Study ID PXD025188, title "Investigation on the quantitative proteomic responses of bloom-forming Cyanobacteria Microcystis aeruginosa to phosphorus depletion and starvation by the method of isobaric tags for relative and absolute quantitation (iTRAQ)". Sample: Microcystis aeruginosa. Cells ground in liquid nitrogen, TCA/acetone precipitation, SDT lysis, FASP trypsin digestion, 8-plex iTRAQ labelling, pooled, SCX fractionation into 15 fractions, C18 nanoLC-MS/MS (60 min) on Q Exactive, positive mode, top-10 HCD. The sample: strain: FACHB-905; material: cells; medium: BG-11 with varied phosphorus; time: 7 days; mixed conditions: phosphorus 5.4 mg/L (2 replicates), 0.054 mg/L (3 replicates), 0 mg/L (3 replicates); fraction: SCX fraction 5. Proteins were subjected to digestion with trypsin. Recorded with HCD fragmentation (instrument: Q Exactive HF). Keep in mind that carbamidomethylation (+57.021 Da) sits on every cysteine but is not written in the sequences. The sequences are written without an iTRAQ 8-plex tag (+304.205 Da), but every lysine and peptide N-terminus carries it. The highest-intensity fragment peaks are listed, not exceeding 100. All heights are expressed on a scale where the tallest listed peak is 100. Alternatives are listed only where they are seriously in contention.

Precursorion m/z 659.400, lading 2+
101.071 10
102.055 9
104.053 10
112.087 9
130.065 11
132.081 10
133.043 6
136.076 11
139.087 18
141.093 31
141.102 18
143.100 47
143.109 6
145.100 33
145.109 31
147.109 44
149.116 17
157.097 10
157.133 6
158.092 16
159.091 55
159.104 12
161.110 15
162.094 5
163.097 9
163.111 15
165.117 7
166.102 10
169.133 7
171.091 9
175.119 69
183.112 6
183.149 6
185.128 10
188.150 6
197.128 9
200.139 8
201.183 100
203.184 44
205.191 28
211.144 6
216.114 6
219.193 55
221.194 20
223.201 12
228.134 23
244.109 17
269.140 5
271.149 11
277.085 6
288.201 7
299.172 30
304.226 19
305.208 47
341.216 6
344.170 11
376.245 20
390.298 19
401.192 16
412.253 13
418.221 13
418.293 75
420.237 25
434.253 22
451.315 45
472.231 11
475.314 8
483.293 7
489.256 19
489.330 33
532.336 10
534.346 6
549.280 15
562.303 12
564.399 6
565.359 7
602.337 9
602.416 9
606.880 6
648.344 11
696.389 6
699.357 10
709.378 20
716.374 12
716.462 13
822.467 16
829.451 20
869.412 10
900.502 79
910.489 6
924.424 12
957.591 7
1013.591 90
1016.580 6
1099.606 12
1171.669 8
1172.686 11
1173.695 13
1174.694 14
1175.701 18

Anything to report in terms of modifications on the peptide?
No modification to report.

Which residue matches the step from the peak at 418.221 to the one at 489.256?
The gap comes to 71.035. The residue that fits is alanine (A), residue mass 71.037.

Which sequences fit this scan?
IAINLAGWR [0.99]

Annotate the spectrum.
y(1)+ = 175.119 | y(3)+ = 418.221 | y(4)+ = 489.256 | y(5)+ = 602.337 | y(6)+ = 716.374 | y(8)+ = 900.502 | b(1)+ = 418.293 | b(2)+ = 489.330 | b(3)+ = 602.416 | b(4)+ = 716.462 | b(7)+ = 957.591 | y(1)-NH3+ = 158.092 | y(2)-NH3+ = 344.170 | y(3)-NH3+ = 401.192 | y(4)-NH3+ = 472.231 | y(6)-NH3+ = 699.357 | a(1)+ = 390.298 | int AIN = 299.172 | int INL = 341.216 | int AINL = 412.253 | imm. R-NH3 = 112.087 | imm. W = 159.091

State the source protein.
Glucokinase (MAE_18450, B0JWI7), residues 80 to 88.

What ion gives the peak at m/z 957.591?
Ion b(7)+ is the peak at m/z 957.591: the first 7 residues (IAINLAG), charge 1+.

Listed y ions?
y1, y3, y4, y5, y6 and y8.

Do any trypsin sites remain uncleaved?
The peptide contains none.